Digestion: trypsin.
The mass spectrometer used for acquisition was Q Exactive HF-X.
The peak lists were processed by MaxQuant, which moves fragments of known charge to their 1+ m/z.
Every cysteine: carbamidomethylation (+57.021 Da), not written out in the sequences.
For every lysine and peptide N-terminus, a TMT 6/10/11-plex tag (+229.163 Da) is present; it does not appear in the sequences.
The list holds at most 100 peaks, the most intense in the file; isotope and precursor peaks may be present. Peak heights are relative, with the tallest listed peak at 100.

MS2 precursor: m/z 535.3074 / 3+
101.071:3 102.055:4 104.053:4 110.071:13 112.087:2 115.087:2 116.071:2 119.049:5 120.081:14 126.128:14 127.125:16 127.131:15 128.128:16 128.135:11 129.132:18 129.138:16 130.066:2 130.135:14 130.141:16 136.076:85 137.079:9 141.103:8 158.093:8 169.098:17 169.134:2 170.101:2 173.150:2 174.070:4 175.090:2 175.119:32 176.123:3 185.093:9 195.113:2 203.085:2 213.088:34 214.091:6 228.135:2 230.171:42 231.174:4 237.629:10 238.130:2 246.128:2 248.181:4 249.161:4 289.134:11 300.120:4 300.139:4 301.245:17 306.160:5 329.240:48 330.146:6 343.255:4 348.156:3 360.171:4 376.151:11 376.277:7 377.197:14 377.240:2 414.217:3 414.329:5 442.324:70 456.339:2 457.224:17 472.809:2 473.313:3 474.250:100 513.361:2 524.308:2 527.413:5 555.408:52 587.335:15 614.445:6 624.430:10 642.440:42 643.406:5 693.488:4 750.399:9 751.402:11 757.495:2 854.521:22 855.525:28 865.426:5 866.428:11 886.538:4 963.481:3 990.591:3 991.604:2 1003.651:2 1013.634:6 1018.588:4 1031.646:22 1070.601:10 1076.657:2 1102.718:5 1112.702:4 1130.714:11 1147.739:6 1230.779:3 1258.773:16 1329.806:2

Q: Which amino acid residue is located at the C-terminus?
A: The residue is arginine (R).

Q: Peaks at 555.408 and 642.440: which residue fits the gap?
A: The gap amounts to 87.032; the matching residue is serine (S) at residue mass 87.032.

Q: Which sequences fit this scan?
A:
  VLLSPDYLPAMR: almost certain

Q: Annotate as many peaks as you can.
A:
175.119 y_1 +R
306.160 y_2 +M
377.197 y_3 +A
474.250 y_4 +P
237.629 y_4 2+
587.335 y_5 +L
750.399 y_6 +Y
865.426 y_7 +D
329.240 b_1 +V
442.324 b_2 +L
555.408 b_3 +L
642.440 b_4 +S
854.521 b_6 +PD
158.093 y_1-NH3
289.134 y_2-NH3
360.171 y_3-NH3
457.224 y_4-NH3
624.430 b_4-H2O
301.245 a_1
414.329 a_2
527.413 a_3
614.445 a_4
141.103 internal PA-CO
169.098 internal PA
175.090 internal AM-CO
185.093 internal SP
203.085 internal AM
213.088 internal PD
300.120 internal SPD
300.139 internal PAM
376.151 internal PDY
104.053 immonium M
112.087 immonium R-NH3
136.076 immonium Y
230.171 tag ion
126.128 tag reporter
127.125 tag reporter
127.131 tag reporter
128.128 tag reporter
128.135 tag reporter
129.132 tag reporter
129.138 tag reporter
130.135 tag reporter
130.141 tag reporter
137.079 immonium Y isotope
170.101 internal PA isotope
176.123 y_1 isotope
214.091 internal PD isotope
231.174 tag ion isotope
238.130 y_4 2+ isotope

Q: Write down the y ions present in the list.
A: y1, y2, y3, y4, y5, y6 and y7.

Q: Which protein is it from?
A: E3 ubiquitin-protein ligase HUWE1 (HUWE1, Q7Z6Z7), residues 633 to 644.

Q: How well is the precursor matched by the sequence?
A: A theoretical m/z of 535.3075 puts the error at -0.2 ppm.